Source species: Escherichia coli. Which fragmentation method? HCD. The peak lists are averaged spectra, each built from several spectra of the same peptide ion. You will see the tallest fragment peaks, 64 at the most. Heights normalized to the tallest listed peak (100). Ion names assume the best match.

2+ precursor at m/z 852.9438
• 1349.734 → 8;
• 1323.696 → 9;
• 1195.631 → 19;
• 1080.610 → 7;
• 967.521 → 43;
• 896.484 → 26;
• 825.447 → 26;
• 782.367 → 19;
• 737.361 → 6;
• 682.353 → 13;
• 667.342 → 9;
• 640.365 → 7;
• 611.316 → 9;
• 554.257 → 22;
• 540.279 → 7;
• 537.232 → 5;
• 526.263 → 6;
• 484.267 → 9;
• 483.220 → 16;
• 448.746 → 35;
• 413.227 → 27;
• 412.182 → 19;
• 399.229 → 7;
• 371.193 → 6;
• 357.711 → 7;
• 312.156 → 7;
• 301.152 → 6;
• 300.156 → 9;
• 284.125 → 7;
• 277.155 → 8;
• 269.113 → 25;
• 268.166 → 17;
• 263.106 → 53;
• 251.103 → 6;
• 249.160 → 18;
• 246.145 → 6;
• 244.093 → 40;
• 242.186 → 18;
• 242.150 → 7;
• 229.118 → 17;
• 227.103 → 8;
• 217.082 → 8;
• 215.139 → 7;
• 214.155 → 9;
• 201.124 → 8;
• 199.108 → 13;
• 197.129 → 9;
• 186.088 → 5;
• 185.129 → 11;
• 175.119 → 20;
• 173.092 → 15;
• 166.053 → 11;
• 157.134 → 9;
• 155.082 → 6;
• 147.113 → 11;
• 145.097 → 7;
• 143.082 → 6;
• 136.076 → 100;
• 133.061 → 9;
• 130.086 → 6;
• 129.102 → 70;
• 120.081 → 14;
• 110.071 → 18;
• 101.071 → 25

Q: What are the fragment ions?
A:
- y2, 269.113
- b2, 173.092
- b6, 640.365
- b8, 825.447
- b8++, 413.227
- b9, 896.484
- b9++, 448.746
- b10, 967.521
- b10++, 484.267
- b11, 1080.610
- b12, 1195.631
- b13, 1323.696
- y2-H2O, 251.103
- b2-H2O, 155.082
- b3-H2O, 268.166
- a2, 145.097
- int PEG, 284.125
- int ALD, 300.156
- int AALD, 371.193
- int PEGQ, 412.182
- int PEGQA, 483.220
- int PEGQAA, 554.257
- immonium Q, 101.071
- immonium Y, 136.076

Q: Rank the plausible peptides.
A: {"ATLKPEGQAALDQLYS": 0.99}

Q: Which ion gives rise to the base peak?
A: The signal at m/z 136.076 corresponds to immonium Y, namely the immonium ion of tyrosine.

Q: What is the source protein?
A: Outer membrane protein A (ompA, P0A910), residues 228 to 243.

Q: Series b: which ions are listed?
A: b2, b6, b8, b9, b10, b11, b12 and b13.